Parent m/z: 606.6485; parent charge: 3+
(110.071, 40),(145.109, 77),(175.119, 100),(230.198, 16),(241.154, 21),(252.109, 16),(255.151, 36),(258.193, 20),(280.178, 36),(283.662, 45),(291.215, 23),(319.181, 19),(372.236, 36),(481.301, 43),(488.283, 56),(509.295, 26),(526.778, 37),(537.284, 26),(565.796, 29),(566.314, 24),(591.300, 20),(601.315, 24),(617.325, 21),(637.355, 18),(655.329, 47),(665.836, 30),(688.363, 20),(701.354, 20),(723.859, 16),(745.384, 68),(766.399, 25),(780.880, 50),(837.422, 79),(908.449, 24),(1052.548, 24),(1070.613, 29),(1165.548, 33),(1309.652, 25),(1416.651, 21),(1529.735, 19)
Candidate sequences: no confident match
Measured neutral mass: 1816.924 Da

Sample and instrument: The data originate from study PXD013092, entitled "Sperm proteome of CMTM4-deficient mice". Sample source (organism): Mus musculus. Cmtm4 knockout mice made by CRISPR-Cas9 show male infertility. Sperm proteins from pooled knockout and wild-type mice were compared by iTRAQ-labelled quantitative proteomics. Experimental condition: material: sperm; itraq mix: Cmtm4 knockout and wild type. The digestion used trypsin. Data were collected on Q Exactive.